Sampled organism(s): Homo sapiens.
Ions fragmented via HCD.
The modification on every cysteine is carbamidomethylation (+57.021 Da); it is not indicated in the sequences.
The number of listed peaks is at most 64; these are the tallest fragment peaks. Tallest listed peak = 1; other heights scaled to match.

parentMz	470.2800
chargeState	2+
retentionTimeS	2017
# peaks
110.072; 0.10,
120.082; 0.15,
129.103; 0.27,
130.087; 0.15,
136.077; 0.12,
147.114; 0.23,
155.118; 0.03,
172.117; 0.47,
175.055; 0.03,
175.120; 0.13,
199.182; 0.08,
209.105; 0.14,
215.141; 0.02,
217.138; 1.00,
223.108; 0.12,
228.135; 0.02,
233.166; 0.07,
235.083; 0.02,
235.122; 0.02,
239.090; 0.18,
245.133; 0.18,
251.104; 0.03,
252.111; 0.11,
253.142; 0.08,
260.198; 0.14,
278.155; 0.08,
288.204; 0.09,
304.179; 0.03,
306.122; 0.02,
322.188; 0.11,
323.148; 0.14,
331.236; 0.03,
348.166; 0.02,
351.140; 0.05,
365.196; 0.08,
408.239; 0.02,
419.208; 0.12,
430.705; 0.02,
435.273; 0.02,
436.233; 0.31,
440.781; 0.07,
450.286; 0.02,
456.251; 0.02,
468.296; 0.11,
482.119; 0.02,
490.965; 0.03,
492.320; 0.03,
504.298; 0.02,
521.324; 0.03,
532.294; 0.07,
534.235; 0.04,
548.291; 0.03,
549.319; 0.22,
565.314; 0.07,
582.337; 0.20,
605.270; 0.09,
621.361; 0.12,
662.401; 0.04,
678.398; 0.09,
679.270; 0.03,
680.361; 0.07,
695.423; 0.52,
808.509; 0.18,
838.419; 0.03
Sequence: MLINHALK - secure, 99%
PTMs: none | Molecular formula: C42H74N12O10S | Explained intensity: 59% | Bonds covered: 7 of 7 | Precursor neutral mass: 938.545 Da
Peak labels:
| m/z | ion |
|---|---|
| 110.07 | Imm-H |
| 129.10 | y1-H2O |
| 130.09 | y1-NH3 |
| 147.11 | y1 |
| 209.11 | internal HA |
| 217.14 | a2 |
| 228.14 | internal IN |
| 245.13 | b2 |
| 252.11 | internal NH |
| 260.20 | y2 |
| 322.19 | internal HAL |
| 323.15 | internal NHA |
| 331.24 | y3 |
| 365.20 | internal INH |
| 436.23 | internal INHA |
| 450.29 | y4-H2O |
| 468.30 | y4 |
| 565.31 | y5-NH3 |
| 582.34 | y5 |
| 678.40 | y6-NH3 |
| 680.36 | b6 |
| 695.42 | y6 |
| 808.51 | y7 |